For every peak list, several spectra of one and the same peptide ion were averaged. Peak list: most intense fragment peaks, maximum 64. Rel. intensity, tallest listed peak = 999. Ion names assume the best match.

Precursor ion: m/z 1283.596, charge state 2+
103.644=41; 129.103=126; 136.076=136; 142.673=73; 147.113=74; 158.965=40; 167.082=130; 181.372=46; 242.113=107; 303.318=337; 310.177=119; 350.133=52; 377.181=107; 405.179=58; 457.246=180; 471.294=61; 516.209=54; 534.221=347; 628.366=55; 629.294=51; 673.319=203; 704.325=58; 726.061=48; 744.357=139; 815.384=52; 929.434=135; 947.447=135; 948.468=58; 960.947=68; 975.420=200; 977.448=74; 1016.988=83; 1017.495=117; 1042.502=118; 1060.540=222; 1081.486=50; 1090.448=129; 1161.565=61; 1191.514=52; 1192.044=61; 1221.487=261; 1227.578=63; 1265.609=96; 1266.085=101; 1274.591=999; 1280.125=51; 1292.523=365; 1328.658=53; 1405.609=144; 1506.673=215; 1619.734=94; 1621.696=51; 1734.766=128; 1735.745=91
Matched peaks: 147.113 [y1] | 310.177 [y2] | 457.246 [y3] | 673.319 [y5] | 744.357 [y6] | 815.384 [y7] | 975.420 [y8] | 1090.448 [y9] | 1221.487 [y10] | 1292.523 [y11] | 1405.609 [y12] | 1506.673 [y13] | 1619.734 [y14] | 1734.766 [y15] | 1016.988 [y18^2] | 1081.486 [y19^2] | 242.113 [b3] | 405.179 [b4] | 534.221 [b5] | 704.325 [b7] | 947.447 [b9] | 1060.540 [b10] | 1161.565 [b11] | 129.103 [y1-H2O] | 167.082 [b2-H2O] | 516.209 [b5-H2O] | 629.294 [b6-H2O] | 929.434 [b9-H2O] | 1042.502 [b10-H2O] | 1328.658 [b13-NH3] | 377.181 [a4] | 1274.591 [precursor-H2O^2] | 350.133 [int(GYE)] | 136.076 [imm. Y] | 1017.495 [y18^2+i] | 1735.745 [y15+i]
Putative IDs:
1. (+42.01)-AAGYELGKDITLAMDC(+57.02)AASEFYK 99%
PTMs: acetylation on the N-terminus and carbamidomethylation on C16
Monoisotopic mass: 2565.1767 Da
Intensity explained: 80%
Cleavages seen: 18 of 22
From protein: Enolase (eno, P0A6P9)
Taxon: Escherichia coli
Residues whose order the peaks leave open: A1-G3, L6-G7, S19-E20

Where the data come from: Sample species: Escherichia coli. Which fragmentation method? HCD.